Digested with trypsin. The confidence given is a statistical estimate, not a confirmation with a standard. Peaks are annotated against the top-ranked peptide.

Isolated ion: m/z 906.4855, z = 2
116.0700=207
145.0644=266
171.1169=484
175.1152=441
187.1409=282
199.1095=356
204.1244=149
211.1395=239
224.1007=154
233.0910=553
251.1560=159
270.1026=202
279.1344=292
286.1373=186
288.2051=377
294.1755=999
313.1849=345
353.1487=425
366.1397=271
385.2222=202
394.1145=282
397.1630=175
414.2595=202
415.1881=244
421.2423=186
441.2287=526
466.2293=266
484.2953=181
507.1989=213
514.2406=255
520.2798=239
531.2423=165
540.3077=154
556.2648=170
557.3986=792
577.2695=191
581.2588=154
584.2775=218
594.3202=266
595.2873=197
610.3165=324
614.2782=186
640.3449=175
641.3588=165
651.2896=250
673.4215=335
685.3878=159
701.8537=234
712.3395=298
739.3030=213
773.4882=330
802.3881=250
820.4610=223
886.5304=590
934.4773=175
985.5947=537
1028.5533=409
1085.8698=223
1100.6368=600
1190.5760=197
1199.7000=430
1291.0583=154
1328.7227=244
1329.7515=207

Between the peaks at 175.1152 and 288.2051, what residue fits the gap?
The difference is 113.0899, which corresponds to leucine or isoleucine (L/I), residue mass 113.0841.

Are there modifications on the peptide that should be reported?
Nope.

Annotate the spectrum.
y1 +R (175.1152) | y2 +L (288.2051) | y5 +VGL (557.3986) | y8 +ITD (886.5304) | y9 +V (985.5947) | y10 +D (1100.6368) | y11 +V (1199.7000) | y12 +E (1328.7227) | y15^2 +PTL (820.4610) | b3 +GDP (270.1026) | b7 (712.3395) | y9-H2O^2 (484.2953) | b4-H2O (353.1487) | b5-H2O (466.2293) | b6-H2O (595.2873) | a2 (145.0644) | int. PTLE (441.2287)

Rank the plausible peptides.
1) GDPTLEVDVITDVGLLR (0.99)

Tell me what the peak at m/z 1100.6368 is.
m/z 1100.6368 is y10: the last 10 residues (DVITDVGLLR), charge 1+.